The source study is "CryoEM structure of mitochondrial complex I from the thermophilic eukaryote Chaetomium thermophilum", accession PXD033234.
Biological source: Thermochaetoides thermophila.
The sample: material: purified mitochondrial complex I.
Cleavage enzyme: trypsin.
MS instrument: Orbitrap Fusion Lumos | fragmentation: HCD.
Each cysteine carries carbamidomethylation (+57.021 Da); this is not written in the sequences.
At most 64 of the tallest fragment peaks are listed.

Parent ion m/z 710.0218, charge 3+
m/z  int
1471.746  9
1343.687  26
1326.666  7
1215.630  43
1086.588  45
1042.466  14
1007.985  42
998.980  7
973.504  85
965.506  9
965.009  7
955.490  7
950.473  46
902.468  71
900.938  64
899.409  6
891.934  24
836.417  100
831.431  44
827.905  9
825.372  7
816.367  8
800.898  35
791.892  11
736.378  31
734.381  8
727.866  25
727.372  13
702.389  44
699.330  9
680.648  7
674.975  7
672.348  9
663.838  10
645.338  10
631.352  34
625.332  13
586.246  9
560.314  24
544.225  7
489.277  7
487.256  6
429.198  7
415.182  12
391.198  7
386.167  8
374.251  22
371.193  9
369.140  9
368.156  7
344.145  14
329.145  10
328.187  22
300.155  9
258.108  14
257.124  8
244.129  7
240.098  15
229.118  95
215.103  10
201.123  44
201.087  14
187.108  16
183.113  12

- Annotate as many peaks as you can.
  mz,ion
374.251,y3 +RAK
489.277,y4 +D
560.314,y5 +A
631.352,y6 +A
702.389,y7 +A
831.431,y8 +E
902.468,y9 +A
973.504,y10 +A
487.256,y10^2
1086.588,y11 +L
1215.630,y12 +E
1343.687,y13 +Q
672.348,y13^2
1471.746,y14 +Q
736.378,y14^2
800.898,y15^2 +E
836.417,y16^2 +A
900.938,y17^2 +E
950.473,y18^2 +V
1007.985,y19^2 +D
229.118,b2 +ID
328.187,b3 +V
1042.466,b9
955.490,y10-H2O
1326.666,y13-NH3
663.838,y13-NH3^2
727.372,y14-H2O^2
727.866,y14-NH3^2
791.892,y15-H2O^2
827.905,y16-NH3^2
891.934,y17-H2O^2
998.980,y19-H2O^2
201.123,a2
187.108,DV-CO internal
201.087,EA internal
215.103,DV internal
240.098,EQ-H2O internal
257.124,QQ internal
258.108,EQ internal
300.155,VEA internal
329.145,AEQ internal
344.145,DVE internal
368.156,EQQ-H2O internal
371.193,QEL internal
386.167,EQQ internal
415.182,DVEA internal
429.198,VEAE internal

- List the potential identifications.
  IDVEAEQQELAAEAAADRAK (99%)

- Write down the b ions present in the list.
  b2, b3 and b9.

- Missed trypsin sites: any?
  1 skipped, after R18.